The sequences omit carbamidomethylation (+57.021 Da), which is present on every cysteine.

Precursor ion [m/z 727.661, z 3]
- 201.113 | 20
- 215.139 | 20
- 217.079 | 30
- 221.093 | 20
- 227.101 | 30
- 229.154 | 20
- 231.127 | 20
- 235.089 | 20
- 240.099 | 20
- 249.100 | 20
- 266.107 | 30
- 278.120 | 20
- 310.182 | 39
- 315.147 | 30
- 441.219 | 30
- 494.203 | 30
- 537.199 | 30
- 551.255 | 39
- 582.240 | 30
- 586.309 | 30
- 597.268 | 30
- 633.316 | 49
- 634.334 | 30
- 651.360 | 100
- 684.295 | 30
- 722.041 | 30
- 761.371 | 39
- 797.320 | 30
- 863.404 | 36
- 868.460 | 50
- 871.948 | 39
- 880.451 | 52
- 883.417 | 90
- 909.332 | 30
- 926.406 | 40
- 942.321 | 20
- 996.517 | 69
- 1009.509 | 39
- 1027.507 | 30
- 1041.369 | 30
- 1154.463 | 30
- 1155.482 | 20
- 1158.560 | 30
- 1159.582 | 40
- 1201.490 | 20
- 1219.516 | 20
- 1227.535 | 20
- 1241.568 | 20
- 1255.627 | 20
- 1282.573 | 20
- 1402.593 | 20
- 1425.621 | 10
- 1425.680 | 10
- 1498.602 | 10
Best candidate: LGHNEMDEPMFTQPLMYK - 0.99
PTMs: none; Formula: C96H145N23O29S3; Calculated monoisotopic mass: 2179.9741 Da; Share of listed intensity explained: 29%; Bond coverage: 10 of 17; Observed mass: 2179.961 Da; Order taken from the database: L1-E5, M6-D7, P14-L15, Y17-K18
Peak labels: 651.36 -> y5 | 880.45 -> y7 | 310.18 -> y2 | 551.26 -> b5 | 1009.51 -> y8-H2O | 909.33 -> b8-NH3 | 441.22 -> y3 | 634.33 -> y5-NH3 | 797.32 -> b7 | 1154.46 -> b10 | 1158.56 -> y9 | 1255.63 -> y10 | 1402.59 -> b12

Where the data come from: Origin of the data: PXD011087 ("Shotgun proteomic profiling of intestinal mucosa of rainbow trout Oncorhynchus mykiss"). Species of origin: Oncorhynchus mykiss. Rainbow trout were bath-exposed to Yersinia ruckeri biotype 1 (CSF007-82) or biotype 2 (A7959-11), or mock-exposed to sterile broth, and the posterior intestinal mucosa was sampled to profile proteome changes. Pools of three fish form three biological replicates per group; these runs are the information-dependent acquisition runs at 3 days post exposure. Conditions of this sample: material: posterior intestinal mucosa; treatment: Yersinia ruckeri biotype 2 (A7959-11) bath exposure; time: 3 days post exposure; extract: FASP tryptic digest. The proteins were cleaved with trypsin. Acquisition was done on TripleTOF 5600.